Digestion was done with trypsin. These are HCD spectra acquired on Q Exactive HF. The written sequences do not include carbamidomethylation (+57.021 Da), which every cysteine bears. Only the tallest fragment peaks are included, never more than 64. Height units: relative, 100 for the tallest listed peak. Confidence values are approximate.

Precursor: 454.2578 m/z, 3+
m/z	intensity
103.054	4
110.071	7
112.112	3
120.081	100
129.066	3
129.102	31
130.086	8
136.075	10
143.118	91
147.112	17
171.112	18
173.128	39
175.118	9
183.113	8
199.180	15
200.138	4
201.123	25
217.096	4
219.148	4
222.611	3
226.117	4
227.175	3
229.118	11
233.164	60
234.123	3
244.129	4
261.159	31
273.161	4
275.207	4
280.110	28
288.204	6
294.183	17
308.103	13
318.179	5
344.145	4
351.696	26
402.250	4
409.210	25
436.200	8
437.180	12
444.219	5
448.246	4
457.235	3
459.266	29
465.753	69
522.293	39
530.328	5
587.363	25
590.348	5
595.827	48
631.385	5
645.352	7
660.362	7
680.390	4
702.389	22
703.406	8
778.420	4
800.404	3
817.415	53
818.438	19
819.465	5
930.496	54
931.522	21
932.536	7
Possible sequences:
1) GLFIIDDKGNLR | firm, 99%
Modified residues: none
Elemental formula: C61H101N17O18
Calculated monoisotopic mass: 1359.7510 Da
Mass error: +0.4 ppm
Matched intensity: 70%
Bonds covered: 9 of 11
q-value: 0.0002
Neutral mass: 1359.752 Da
Ions assigned: 175.118 y1, 288.204 y2, 459.266 y4, 587.363 y5, 294.183 y5++, 702.389 y6, 351.696 y6++, 817.415 y7, 409.210 y7++, 930.496 y8, 465.753 y8++, 522.293 y9++, 595.827 y10++, 171.112 b2, 318.179 b3, 457.235 y8-NH3++, 143.118 a2, 199.180 int. II-CO, 201.123 int. ID-CO, 227.175 int. II, 229.118 int. ID, 233.164 int. LF-CO, 244.129 int. DK, 261.159 int. LF, 344.145 int. IDD, 120.081 immonium F